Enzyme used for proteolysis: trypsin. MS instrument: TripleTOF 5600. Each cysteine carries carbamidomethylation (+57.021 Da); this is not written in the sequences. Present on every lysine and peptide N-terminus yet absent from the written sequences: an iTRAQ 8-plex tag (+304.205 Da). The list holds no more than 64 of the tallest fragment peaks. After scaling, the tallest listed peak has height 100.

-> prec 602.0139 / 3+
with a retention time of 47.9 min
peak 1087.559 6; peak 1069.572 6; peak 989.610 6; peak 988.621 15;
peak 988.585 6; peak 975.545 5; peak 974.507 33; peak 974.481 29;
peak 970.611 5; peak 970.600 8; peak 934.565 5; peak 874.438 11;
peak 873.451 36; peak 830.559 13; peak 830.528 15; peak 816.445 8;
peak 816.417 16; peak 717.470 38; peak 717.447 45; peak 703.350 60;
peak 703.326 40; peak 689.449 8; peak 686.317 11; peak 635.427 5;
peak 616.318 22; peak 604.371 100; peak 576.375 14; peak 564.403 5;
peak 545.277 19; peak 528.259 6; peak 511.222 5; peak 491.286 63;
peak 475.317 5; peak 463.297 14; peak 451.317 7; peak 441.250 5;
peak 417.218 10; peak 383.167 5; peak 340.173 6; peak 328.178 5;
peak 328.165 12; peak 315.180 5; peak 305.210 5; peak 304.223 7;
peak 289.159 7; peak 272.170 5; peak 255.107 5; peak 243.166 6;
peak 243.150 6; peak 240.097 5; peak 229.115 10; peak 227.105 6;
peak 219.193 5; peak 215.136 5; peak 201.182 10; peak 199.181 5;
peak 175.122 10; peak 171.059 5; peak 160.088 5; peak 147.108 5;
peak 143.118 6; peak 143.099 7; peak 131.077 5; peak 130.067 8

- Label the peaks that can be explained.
  y1 175.122; y2 289.159; int AQQ 328.165; y3 417.218; a1 463.297; b1 491.286; y4-NH3 528.259; y4 545.277; a2 576.375; b2 604.371; y5 616.318; y6-NH3 686.317; y6 703.350; b3 717.470; y7 816.445; b4 830.559; y8 873.451; b6-H2O 970.600; y9 974.507; b6 988.621; y10-H2O 1069.572

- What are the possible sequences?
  {"WLLLTGISAQQNR": "99%"}

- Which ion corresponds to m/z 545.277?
  Assignment for m/z 545.277: y4, i.e. the last 4 residues (QQNR), charge 1+.

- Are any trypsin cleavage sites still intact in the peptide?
  It has none.

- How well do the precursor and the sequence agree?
  We calculate m/z 602.0176, so the error is -6.1 ppm.

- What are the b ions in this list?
  b1, b2, b3, b4 and b6.